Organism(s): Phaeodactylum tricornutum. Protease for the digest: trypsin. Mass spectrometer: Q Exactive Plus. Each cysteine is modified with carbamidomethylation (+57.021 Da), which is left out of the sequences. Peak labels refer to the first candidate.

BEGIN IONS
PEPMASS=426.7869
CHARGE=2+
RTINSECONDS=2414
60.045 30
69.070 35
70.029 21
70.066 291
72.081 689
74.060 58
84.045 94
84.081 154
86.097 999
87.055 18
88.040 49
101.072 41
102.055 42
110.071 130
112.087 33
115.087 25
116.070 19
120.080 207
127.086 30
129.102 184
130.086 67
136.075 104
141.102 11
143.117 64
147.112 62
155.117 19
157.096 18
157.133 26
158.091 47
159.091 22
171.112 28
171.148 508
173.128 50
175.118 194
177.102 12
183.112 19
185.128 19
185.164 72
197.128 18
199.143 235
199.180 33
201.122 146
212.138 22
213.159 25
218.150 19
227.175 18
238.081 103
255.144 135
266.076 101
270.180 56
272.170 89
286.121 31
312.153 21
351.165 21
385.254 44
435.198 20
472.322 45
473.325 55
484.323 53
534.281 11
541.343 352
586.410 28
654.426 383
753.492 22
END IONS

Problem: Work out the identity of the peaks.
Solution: {"175.12": "y1", "272.17": "y2", "385.25": "y3", "484.32": "y4", "541.34": "y5", "654.43": "y6", "753.49": "y7", "199.14": "b2", "158.09": "y1-NH3", "255.14": "y2-NH3", "171.15": "a2", "129.10": "int GV-CO", "143.12": "int IG-CO", "157.10": "int GV", "171.11": "int IG", "185.16": "int VI-CO", "213.16": "int VI", "270.18": "int VIG", "70.07": "immonium P", "72.08": "immonium V", "86.10": "immonium L/I", "112.09": "immonium R-NH3"}

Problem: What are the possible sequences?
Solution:
  VVIGVIPR [99%]